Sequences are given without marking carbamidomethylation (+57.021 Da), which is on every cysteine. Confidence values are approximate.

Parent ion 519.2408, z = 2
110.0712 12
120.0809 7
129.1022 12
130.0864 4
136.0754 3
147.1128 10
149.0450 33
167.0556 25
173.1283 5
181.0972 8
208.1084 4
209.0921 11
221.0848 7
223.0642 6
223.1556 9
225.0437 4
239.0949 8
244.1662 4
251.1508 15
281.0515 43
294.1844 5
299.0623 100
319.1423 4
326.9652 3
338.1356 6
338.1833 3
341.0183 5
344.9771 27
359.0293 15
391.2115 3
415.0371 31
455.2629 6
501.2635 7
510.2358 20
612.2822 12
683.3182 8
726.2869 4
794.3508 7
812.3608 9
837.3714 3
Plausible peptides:
1. QPEAGCTFK, 99%
Chemical formula: C44H68N12O15S
Intensity explained: 24%
Bonds covered: 5 of 8
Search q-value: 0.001
From protein: Regucalcin (rgn, Q6TLF6)
Residues: 271-279
Protein's organism: Danio rerio
Neutral mass: 1036.467 Da
Residues the ladder does not order: Q1-P2, G5-T7
Interpreted peaks:
120.0809: immonium F
129.1022: y1-H2O
130.0864: y1-NH3
147.1128: y1
208.1084: b2-H2O
209.0921: b2-NH3
294.1844: y2
338.1356: b3-NH3
510.2358: precursor-H2O^2+
612.2822: y5
683.3182: y6
726.2869: b7-H2O
794.3508: y7-H2O
812.3608: y7

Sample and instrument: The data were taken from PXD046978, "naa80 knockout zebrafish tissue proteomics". The biological source of the sample is Danio rerio. Zebrafish carrying CRISPR knockout alleles of naa80, the actin N-terminal acetyltransferase, were used to test whether Naa80 acetylates actins in vivo. Skeletal muscle, heart and gut from wild-type, heterozygous and homozygous (two allele) adult fish were analysed by shotgun proteomics to read actin N-terminal acetylation status. Conditions of this sample: material: gut; genotype: wild type. Enzyme used for proteolysis: trypsin. Precursors were fragmented using HCD; instrument: Orbitrap Exploris 480.